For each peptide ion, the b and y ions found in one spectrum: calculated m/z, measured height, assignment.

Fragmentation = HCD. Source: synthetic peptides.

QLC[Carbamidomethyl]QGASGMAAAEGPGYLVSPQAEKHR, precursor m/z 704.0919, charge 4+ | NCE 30
#1 175.1190,12% [y(1)]
#2 214.1224,2% [y(5)+++]
#3 242.1499,4% [b(2)]
#4 312.1779,9% [y(2)]
#5 402.1806,10% [b(3)]
#6 433.2356,7% [y(7)++]
#7 440.2728,6% [y(3)]
#8 476.7516,10% [y(8)++]
#9 494.6002,23% [y(13)+++]
#10 513.6073,4% [y(14)+++]
#11 526.2858,12% [y(9)++]
#12 530.2391,6% [b(4)]
#13 569.3154,4% [y(4)]
#14 582.8278,16% [y(10)++]
#15 603.9796,1% [y(17)+++]
#16 640.3525,4% [y(5)]
#17 658.2977,13% [b(6)]
#18 664.3595,9% [y(11)++]
#19 692.8702,14% [y(12)++]
#20 741.3966,74% [y(13)++]
#21 745.3298,5% [b(7)]
#22 769.9073,100% [y(14)++]
#23 802.3512,53% [b(8)]
#24 834.4286,46% [y(15)++]
#25 865.4639,31% [y(7)]
#26 869.9472,53% [y(16)++]
#27 905.4658,45% [y(17)++]
#28 933.3917,20% [b(9)]
#29 940.9843,18% [y(18)++]
#30 952.4959,47% [y(8)]
#31 1004.4288,11% [b(10)]
#32 1051.5643,26% [y(9)]
#33 1075.4659,4% [b(11)]
#34 1164.6484,14% [y(10)]
#35 1384.7332,1% [y(12)]

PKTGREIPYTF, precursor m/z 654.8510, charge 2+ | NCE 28
#1 166.0863,17% [y(1)]
#2 226.1550,25% [b(2)]
#3 267.1339,47% [y(2)]
#4 327.2027,3% [b(3)]
#5 384.2242,1% [b(4)]
#6 391.7296,8% [b(7)++]
#7 430.1973,2% [y(3)]
#8 440.2560,23% [b(8)++]
#9 521.7877,53% [b(9)++]
#10 527.2500,40% [y(4)]
#11 540.3253,1% [b(5)]
#12 572.3115,100% [b(10)++]
#13 606.3246,10% [y(10)++]
#14 640.3341,2% [y(5)]
#15 669.3679,5% [b(6)]
#16 782.4519,59% [b(7)]
#17 879.5047,2% [b(8)]
#18 925.4778,1% [y(7)]
#19 982.4993,5% [y(8)]
#20 1042.5680,25% [b(9)]
#21 1083.5470,28% [y(9)]
#22 1143.6157,4% [b(10)]
#23 1211.6418,2% [y(10)]

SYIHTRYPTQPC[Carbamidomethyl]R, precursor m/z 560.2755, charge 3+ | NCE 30
#1 175.1190,2% [y(1)]
#2 216.6048,1% [y(3)++]
#3 251.1026,12% [b(2)]
#4 364.1867,1% [b(3)]
#5 379.7008,2% [b(6)++]
#6 432.2024,4% [y(3)]
#7 461.2325,2% [b(7)++]
#8 501.2456,2% [b(4)]
#9 509.7589,1% [b(8)++]
#10 539.2665,4% [y(8)++]
#11 560.2827,100% [b(9)++]
#12 589.7904,19% [y(9)++]
#13 602.2933,1% [b(5)]
#14 624.3120,2% [b(10)++]
#15 658.3198,40% [y(10)++]
#16 661.3086,2% [y(5)]
#17 714.8619,20% [y(11)++]
#18 752.8537,1% [b(12)++]
#19 758.3614,3% [y(6)]
#20 796.3936,1% [y(12)++]
#21 921.4247,1% [y(7)]

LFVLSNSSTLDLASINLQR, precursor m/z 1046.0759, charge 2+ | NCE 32
#1 175.1190,26% [y(1)]
#2 261.1598,100% [b(2)]
#3 360.2282,65% [b(3)]
#4 530.3045,42% [y(4)]
#5 730.4206,43% [y(6)]
#6 801.4577,26% [y(7)]
#7 914.5418,50% [y(8)]
#8 1029.5687,55% [y(9)]
#9 1142.6528,29% [y(10)]
#10 1243.7004,39% [y(11)]
#11 1330.7325,40% [y(12)]
#12 1417.7645,34% [y(13)]
#13 1531.8075,36% [y(14)]
#14 1618.8395,71% [y(15)]
#15 1731.9236,32% [y(16)]

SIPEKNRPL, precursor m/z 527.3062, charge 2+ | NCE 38
#1 132.1019,3% [y(1)]
#2 201.1234,7% [b(2)]
#3 229.1547,7% [y(2)]
#4 314.2005,6% [y(5)++]
#5 378.7218,4% [y(6)++]
#6 385.2558,4% [y(3)]
#7 427.2481,85% [y(7)++]
#8 499.2987,25% [y(4)]
#9 627.3937,64% [y(5)]
#10 756.4363,55% [y(6)]
#11 853.4890,100% [y(7)]

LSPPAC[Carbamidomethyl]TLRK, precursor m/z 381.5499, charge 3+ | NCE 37
#1 147.1128,14% [y(1)]
#2 201.1234,26% [b(2)]
#3 303.2139,10% [y(2)]
#4 339.1918,6% [y(5)++]
#5 374.7104,9% [y(6)++]
#6 395.2289,1% [b(4)]
#7 416.2980,13% [y(3)]
#8 423.2367,48% [y(7)++]
#9 471.7631,16% [y(8)++]
#10 517.3456,29% [y(4)]
#11 677.3763,69% [y(5)]
#12 748.4134,96% [y(6)]
#13 845.4662,100% [y(7)]

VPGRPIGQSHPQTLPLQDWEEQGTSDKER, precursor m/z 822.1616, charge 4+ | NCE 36
#1 175.1190,41% [y(1)]
#2 304.1616,10% [y(2)]
#3 317.6614,8% [y(5)++]
#4 339.2083,16% [b(7)++]
#5 368.1852,4% [y(6)++]
#6 396.6960,7% [y(7)++]
#7 410.2510,13% [b(4)]
#8 432.2565,54% [y(3)]
#9 515.2831,11% [b(10)++]
#10 547.2834,9% [y(4)]
#11 563.8094,6% [b(11)++]
#12 627.8387,30% [b(12)++]
#13 634.3155,28% [y(5)]
#14 678.3625,35% [b(13)++]
#15 734.9046,100% [b(14)++]
#16 783.4310,11% [b(15)++]
#17 792.3846,75% [y(7)]
#18 839.9730,29% [b(16)++]
#19 892.4999,13% [b(9)]
#20 904.0023,9% [b(17)++]
#21 920.4432,37% [y(8)]
#22 961.5157,42% [b(18)++]
#23 1011.4988,4% [y(26)+++]
#24 1029.5588,71% [b(10)]
#25 1049.4858,48% [y(9)]
#26 1178.5284,34% [y(10)]
#27 1254.6702,5% [b(12)]
#28 1364.6077,7% [y(11)]
#29 1468.8019,15% [b(14)]
#30 1479.6346,6% [y(12)]

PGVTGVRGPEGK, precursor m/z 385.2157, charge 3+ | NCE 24
#1 147.1128,5% [y(1)]
#2 155.0815,17% [b(2)]
#3 204.1343,19% [y(2)]
#4 254.1499,7% [b(3)]
#5 450.7485,31% [y(9)++]
#6 475.7563,13% [b(10)++]
#7 500.2827,25% [y(10)++]
#8 504.2671,5% [b(11)++]
#9 528.7935,100% [y(11)++]
#10 799.4421,5% [y(8)]
#11 900.4897,7% [y(9)]

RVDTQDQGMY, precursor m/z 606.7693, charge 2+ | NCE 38
#1 182.0812,61% [y(1)]
#2 256.1768,5% [b(2)]
#3 313.1216,7% [y(2)]
#4 358.1721,3% [b(6)++]
#5 371.2037,29% [b(3)]
#6 450.7121,20% [b(8)++]
#7 472.2514,12% [b(4)]
#8 600.3100,28% [b(5)]
#9 715.3369,88% [b(6)]
#10 843.3955,19% [b(7)]
#11 900.4170,100% [b(8)]
#12 1031.4575,11% [b(9)]

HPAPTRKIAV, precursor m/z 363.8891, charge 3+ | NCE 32
#1 118.0863,30% [y(1)]
#2 189.1234,16% [y(2)]
#3 235.1190,29% [b(2)]
#4 306.1561,8% [b(3)]
#5 330.6824,2% [b(6)++]
#6 392.7556,36% [y(7)++]
#7 394.7299,6% [b(7)++]
#8 428.2742,20% [y(8)++]
#9 430.3024,2% [y(4)]
#10 451.2720,8% [b(8)++]
#11 476.8005,10% [y(9)++]
#12 486.7905,12% [b(9)++]
#13 586.4035,2% [y(5)]
#14 687.4512,9% [y(6)]
#15 784.5040,100% [y(7)]
#16 788.4526,2% [b(7)]
#17 855.5411,31% [y(8)]

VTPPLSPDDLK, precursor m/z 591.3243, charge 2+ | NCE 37
#1 147.1128,60% [y(1)]
#2 201.1234,42% [b(2)]
#3 260.1969,62% [y(2)]
#4 298.1761,12% [b(3)]
#5 375.2238,8% [y(3)]
#6 395.2289,16% [b(4)]
#7 442.7398,49% [y(8)++]
#8 491.2662,100% [y(9)++]
#9 587.3035,30% [y(5)]
#10 674.3356,40% [y(6)]
#11 787.4196,20% [y(7)]
#12 807.4247,6% [b(8)]
#13 884.4724,56% [y(8)]
#14 981.5251,19% [y(9)]

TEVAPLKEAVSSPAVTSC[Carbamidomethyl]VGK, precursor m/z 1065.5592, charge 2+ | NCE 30
#1 147.1128,23% [y(1)]
#2 204.1343,32% [y(2)]
#3 231.0975,65% [b(2)]
#4 303.2027,21% [y(3)]
#5 330.1660,70% [b(3)]
#6 401.2031,32% [b(4)]
#7 463.2333,17% [y(4)]
#8 498.2558,9% [b(5)]
#9 550.2654,39% [y(5)]
#10 611.3399,13% [b(6)]
#11 651.3130,61% [y(6)]
#12 690.8721,8% [b(14)++]
#13 696.3454,9% [y(14)++]
#14 750.3815,34% [y(7)]
#15 760.3929,26% [y(15)++]
#16 790.9302,7% [b(16)++]
#17 865.4613,100% [y(17)++]
#18 868.4775,24% [b(8)]
#19 900.9799,33% [y(18)++]
#20 918.4713,78% [y(9)]
#21 939.5146,22% [b(9)]
#22 950.5140,18% [y(19)++]
#23 1005.5034,34% [y(10)]
#24 1038.5830,32% [b(10)]
#25 1092.5354,85% [y(11)]
#26 1125.6150,17% [b(11)]
#27 1191.6038,34% [y(12)]
#28 1212.6471,27% [b(12)]
#29 1262.6409,40% [y(13)]
#30 1391.6835,46% [y(14)]
#31 1479.8053,10% [b(15)]
#32 1519.7784,18% [y(15)]
#33 1729.9153,27% [y(17)]

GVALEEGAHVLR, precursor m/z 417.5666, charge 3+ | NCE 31
#1 157.0972,100% [b(2)]
#2 175.1190,38% [y(1)]
#3 228.1343,36% [b(3)]
#4 262.6688,29% [y(4)++]
#5 288.2030,28% [y(2)]
#6 326.6981,29% [y(6)++]
#7 387.2714,41% [y(3)]
#8 391.2194,45% [y(7)++]
#9 455.7407,53% [y(8)++]
#10 512.2827,49% [y(9)++]
#11 524.3303,52% [y(4)]
#12 538.7904,8% [b(11)++]
#13 547.8013,76% [y(10)++]
#14 595.3674,17% [y(5)]
#15 652.3889,87% [y(6)]
#16 781.4315,93% [y(7)]
#17 910.4741,88% [y(8)]

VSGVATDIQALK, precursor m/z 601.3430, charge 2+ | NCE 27
#1 147.1128,19% [y(1)]
#2 187.1077,30% [b(2)]
#3 244.1292,33% [b(3)]
#4 260.1969,20% [y(2)]
#5 331.2340,7% [y(3)]
#6 343.1976,23% [b(4)]
#7 344.2054,1% [y(6)++]
#8 394.7292,1% [y(7)++]
#9 430.2478,3% [y(8)++]
#10 459.2926,6% [y(4)]
#11 479.7820,2% [y(9)++]
#12 508.2928,3% [y(10)++]
#13 515.2824,1% [b(6)]
#14 551.8088,8% [y(11)++]
#15 572.3766,8% [y(5)]
#16 630.3093,2% [b(7)]
#17 687.4036,13% [y(6)]
#18 743.3934,1% [b(8)]
#19 788.4512,45% [y(7)]
#20 859.4883,100% [y(8)]
#21 871.4520,1% [b(9)]
#22 942.4891,4% [b(10)]
#23 958.5568,6% [y(9)]
#24 1015.5782,37% [y(10)]
#25 1055.5731,2% [b(11)]
#26 1102.6102,19% [y(11)]